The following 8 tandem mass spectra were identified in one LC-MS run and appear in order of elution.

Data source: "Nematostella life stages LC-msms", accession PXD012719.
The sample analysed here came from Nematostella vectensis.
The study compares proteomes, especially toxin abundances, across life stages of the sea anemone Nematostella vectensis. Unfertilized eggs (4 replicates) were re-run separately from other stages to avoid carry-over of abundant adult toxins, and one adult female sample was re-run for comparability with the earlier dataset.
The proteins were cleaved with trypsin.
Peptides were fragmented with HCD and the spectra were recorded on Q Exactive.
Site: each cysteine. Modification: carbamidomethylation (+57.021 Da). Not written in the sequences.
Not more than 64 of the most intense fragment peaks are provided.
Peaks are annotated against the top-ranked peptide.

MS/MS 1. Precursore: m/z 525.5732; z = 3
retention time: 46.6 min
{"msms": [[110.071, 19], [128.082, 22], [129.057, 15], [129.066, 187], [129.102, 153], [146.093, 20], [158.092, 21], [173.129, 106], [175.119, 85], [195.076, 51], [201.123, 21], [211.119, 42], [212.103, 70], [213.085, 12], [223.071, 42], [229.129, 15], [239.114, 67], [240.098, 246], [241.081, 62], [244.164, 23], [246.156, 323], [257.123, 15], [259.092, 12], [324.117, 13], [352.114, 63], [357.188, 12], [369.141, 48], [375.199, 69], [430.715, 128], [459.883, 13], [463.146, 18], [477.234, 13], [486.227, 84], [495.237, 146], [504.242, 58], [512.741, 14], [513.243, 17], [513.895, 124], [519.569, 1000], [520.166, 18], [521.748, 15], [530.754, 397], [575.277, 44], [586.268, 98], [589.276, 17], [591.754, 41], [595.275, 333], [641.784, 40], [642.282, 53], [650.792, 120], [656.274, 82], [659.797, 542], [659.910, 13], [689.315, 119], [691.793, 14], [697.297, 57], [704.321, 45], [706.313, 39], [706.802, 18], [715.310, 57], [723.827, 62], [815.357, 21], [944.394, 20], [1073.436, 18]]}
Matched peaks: 519.569 precursor-H2O³⁺; 659.797 y11²⁺; 530.754 y9²⁺; 595.275 y10²⁺; 246.156 y2; 240.098 b2-NH3; 495.237 y8²⁺; 430.715 y7²⁺; 650.792 y11-H2O²⁺; 586.268 y10-H2O²⁺; 175.119 y1; 486.227 y4-H2O; 656.274 b11-H2O²⁺; 375.199 y3; 239.114 b2-H2O; 723.827 y12²⁺; 241.081 int EE-H2O; 504.242 y4; 715.310 y12-NH3²⁺; 369.141 b3-NH3; 704.321 y6; 575.277 y5; 591.754 b10-H2O²⁺; 158.092 y1-NH3; 229.129 a2; 257.123 b2; 521.748 y9-H2O²⁺; 691.793 b12-H2O²⁺; 259.092 int EE; 357.188 y3-H2O
Assignment: QQEEAEREAEEAR
Estimated probability: 99%
Alternatives: none in contention

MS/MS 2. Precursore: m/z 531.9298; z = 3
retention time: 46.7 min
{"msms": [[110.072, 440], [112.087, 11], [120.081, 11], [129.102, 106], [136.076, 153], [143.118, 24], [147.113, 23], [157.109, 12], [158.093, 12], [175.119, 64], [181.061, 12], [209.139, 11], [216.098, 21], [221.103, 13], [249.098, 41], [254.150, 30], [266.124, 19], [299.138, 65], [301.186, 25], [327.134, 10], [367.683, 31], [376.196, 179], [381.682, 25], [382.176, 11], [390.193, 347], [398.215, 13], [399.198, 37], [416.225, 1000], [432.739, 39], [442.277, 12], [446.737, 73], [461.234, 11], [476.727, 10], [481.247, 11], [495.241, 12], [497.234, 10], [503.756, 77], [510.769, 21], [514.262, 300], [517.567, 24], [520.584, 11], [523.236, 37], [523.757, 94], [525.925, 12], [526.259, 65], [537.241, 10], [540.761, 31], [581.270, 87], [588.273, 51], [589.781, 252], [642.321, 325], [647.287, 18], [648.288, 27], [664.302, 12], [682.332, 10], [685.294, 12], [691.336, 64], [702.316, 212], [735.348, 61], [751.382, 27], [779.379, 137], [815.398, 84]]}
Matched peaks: 416.225 y4; 110.072 Imm-H; 390.193 b6²⁺; 642.321 b5; 514.262 b4; 589.781 b10²⁺; 702.316 y7; 779.379 b6; 523.757 b9-NH3²⁺; 581.270 b10-NH3²⁺; 815.398 y8; 503.756 b8²⁺; 446.737 b7²⁺; 175.119 y1; 588.273 y6; 399.198 y4-NH3; 540.761 y10²⁺; 751.382 a6; 381.682 b6-NH3²⁺; 266.124 int QH; 398.215 y4-H2O; 495.241 b8-NH3²⁺; 158.093 y1-NH3; 157.109 y1-H2O; 525.925 precursor-H2O³⁺; 685.294 y7-NH3; 112.087 Imm-R-NH3; 497.234 b4-NH3
Assignment: RLEDQHLNGDPGSR
Estimated probability: 99%
Alternatives: none in contention

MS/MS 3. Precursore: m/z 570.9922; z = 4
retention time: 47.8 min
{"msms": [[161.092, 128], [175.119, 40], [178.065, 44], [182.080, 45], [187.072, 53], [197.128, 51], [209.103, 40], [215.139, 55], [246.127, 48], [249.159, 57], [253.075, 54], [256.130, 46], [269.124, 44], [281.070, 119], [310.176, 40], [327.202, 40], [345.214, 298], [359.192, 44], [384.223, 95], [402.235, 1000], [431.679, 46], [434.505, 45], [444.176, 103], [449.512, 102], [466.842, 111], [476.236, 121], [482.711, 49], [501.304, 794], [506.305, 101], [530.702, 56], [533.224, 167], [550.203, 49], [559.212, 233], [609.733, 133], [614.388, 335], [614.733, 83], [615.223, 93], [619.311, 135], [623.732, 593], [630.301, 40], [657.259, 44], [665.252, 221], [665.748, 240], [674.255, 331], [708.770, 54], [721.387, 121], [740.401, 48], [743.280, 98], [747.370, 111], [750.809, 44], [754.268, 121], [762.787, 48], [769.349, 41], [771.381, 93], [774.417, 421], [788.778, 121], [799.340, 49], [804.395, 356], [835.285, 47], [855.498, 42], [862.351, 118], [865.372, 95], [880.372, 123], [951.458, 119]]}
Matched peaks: 402.235 y4; 501.304 y5; 623.732 b11²⁺; 774.417 y7; 614.388 y6; 674.255 b12²⁺; 345.214 y3; 665.748 b12-NH3²⁺; 559.212 b10²⁺; 665.252 b12-H2O²⁺; 533.224 int CCLV; 754.268 b13²⁺; 384.223 y4-H2O; 615.223 b11-NH3²⁺; 614.733 b11-H2O²⁺; 530.702 b9²⁺; 187.072 int GE; 550.203 b10-H2O²⁺; 256.130 int GPT; 327.202 y3-H2O
Assignment: CKDGSHCNTGETCCLVGPTK
Estimated probability: 90%
Alternatives: none in contention

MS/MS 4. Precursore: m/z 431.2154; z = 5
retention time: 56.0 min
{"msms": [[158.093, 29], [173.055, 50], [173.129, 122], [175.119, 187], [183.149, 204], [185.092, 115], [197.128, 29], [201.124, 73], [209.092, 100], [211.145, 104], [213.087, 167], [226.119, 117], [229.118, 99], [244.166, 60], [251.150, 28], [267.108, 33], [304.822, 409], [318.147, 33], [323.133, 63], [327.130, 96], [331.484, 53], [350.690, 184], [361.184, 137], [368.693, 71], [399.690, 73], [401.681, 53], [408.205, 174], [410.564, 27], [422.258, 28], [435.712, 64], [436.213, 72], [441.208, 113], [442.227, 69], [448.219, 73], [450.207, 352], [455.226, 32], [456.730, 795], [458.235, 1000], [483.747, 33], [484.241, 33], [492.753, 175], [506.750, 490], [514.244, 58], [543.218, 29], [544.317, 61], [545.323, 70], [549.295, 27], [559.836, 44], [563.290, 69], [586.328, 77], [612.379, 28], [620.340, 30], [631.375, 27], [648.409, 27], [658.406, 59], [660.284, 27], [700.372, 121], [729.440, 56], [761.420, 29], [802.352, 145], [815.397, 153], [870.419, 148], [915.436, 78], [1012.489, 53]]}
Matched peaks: 458.235 y4; 456.730 y8²⁺; 506.750 b8²⁺; 304.822 y8³⁺; 450.207 b7²⁺; 183.149 int PL-CO; 175.119 y1; 350.690 y6²⁺; 408.205 y7²⁺; 213.087 int DP; 815.397 y7; 802.352 b6; 361.184 y3; 700.372 y6; 185.092 int DP-CO; 441.208 y4-NH3; 211.145 int PL; 229.118 int LD; 327.130 int PDN; 586.328 y5; 399.690 y7-NH3²⁺; 448.219 y8-NH3²⁺; 201.124 int LD-CO; 563.290 b9²⁺; 514.244 y9²⁺; 1012.489 b8; 401.681 b6²⁺; 267.108 int HE; 455.226 int PDNK; 543.218 int HEFE; 158.093 y1-NH3
Assignment: MKHEFEPLLDPDNKPGER
Estimated probability: 99%
Alternatives: none in contention

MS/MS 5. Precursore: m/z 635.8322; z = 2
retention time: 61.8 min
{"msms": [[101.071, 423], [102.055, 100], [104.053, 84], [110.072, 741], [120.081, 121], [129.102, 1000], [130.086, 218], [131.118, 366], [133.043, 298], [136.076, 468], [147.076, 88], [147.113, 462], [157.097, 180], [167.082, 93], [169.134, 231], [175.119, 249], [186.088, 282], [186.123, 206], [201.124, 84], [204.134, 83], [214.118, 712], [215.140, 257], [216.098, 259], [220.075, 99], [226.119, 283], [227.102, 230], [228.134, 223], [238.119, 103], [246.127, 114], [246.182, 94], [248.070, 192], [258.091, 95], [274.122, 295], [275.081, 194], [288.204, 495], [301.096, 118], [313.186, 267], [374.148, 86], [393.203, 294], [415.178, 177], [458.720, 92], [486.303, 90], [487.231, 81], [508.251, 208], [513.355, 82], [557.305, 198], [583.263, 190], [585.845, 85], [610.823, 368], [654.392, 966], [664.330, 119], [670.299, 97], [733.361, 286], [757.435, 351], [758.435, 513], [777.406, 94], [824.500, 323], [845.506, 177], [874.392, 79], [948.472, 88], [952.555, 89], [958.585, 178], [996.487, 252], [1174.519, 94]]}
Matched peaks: 654.392 y6; 288.204 y2; 101.071 Imm-Q; 824.500 y8; 133.043 a1; 175.119 y1; 248.070 b2; 301.096 b3-H2O; 220.075 a2; 486.303 y4; 952.555 y9
Assignment: CSAQGLPAPTIR
Estimated probability: 99%
Alternatives: none in contention

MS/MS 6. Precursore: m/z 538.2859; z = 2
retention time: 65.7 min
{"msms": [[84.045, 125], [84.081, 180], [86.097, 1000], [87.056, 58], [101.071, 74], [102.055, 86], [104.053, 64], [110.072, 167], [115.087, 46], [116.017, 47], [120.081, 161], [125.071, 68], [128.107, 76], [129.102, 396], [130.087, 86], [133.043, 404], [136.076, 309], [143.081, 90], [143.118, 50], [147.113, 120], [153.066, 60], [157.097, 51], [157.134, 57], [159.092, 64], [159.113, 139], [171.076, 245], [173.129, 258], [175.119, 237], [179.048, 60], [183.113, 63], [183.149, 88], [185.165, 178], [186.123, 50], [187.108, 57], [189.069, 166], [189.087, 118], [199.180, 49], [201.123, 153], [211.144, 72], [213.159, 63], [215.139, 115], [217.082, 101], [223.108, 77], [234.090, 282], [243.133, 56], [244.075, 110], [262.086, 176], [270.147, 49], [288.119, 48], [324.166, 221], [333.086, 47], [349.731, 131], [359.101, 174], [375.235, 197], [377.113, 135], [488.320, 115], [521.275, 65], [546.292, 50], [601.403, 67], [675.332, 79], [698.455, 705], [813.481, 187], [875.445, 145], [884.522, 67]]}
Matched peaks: 86.097 Imm-L/I; 698.455 y6; 133.043 a1; 234.090 a2; 173.129 int TV-CO; 175.119 y1; 375.235 y3; 813.481 y7; 262.086 b2; 359.101 b3-H2O; 201.123 int TV; 377.113 b3; 349.731 y6²⁺; 189.087 int TD-CO; 488.320 y4; 215.139 int IT; 244.075 b2-H2O; 217.082 int TD; 183.149 int PL-CO; 211.144 int PL; 601.403 y5; 183.113 int TV-H2O
Assignment: CTDPLITVR selected as M+1
Estimated probability: 90%
Alternatives: VTSLEEELR (prob. 5%)

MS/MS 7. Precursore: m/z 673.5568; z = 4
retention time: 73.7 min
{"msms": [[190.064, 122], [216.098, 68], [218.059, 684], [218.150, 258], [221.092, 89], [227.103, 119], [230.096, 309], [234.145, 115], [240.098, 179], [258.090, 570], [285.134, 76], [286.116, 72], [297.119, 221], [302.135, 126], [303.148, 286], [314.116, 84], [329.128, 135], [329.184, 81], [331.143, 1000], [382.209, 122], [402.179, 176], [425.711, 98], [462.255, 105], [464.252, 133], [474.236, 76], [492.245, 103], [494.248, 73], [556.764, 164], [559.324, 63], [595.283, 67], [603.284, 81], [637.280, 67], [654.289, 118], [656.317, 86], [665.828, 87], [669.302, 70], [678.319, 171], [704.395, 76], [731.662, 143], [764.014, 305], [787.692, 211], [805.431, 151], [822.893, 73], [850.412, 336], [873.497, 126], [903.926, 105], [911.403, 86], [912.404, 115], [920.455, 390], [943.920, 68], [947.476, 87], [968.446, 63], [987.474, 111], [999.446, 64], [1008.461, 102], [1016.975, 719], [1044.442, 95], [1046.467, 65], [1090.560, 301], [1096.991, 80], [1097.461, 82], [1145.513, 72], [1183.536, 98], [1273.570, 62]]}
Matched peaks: 331.143 b3; 1016.975 y17²⁺; 218.059 b2; 258.090 int PC; 850.412 y7; 230.096 int PC-CO; 764.014 y19³⁺; 303.148 a3; 218.150 y2; 787.692 y20³⁺; 402.179 b4; 678.319 y17³⁺; 731.662 y18³⁺; 329.128 int APC; 190.064 a2; 227.103 int PE; 654.289 y5; 987.474 y8; 903.926 y15²⁺; 1008.461 y17-NH3²⁺; 425.711 y7²⁺; 329.184 y3-H2O; 1096.991 y18²⁺; 1145.513 y19²⁺; 669.302 precursor-NH3⁴⁺; 637.280 y11²⁺; 968.446 y16²⁺; 1273.570 y11
Assignment: CGIAPCPEYEKLNGDHPVCFEAK
Estimated probability: 99%
Alternatives: none in contention

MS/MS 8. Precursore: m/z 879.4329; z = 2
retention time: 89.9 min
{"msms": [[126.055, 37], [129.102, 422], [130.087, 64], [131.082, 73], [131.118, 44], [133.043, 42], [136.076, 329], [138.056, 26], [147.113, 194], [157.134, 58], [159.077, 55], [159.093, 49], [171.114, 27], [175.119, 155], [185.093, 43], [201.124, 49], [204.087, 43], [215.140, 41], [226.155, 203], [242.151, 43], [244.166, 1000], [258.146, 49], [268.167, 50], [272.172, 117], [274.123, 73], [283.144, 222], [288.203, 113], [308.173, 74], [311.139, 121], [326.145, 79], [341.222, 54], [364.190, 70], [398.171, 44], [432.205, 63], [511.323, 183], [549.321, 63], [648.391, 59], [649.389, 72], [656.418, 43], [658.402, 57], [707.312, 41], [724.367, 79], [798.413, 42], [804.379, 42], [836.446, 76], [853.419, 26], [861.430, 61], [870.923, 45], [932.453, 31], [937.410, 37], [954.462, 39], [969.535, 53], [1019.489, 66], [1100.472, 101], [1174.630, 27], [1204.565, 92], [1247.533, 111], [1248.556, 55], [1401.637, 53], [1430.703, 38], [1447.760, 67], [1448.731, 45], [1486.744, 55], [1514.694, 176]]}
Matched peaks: 244.166 y2; 129.102 y1-H2O; 136.076 Imm-Y; 283.144 a2; 226.155 y2-H2O; 147.113 y1; 511.323 y5; 1514.694 b13; 311.139 b2; 1247.533 b10; 1100.472 b9; 724.367 y13²⁺; 131.082 int SA-CO; 130.087 y1-NH3; 159.077 int SA; 268.167 int PGI; 870.923 precursor-NH3²⁺; 398.171 b3; 133.043 Imm-C(cam); 1430.703 y13-NH3; 1174.630 y10; 171.114 int GI
Assignment: YFSADCDKIFPGIPK
Estimated probability: 99%
Alternatives: none in contention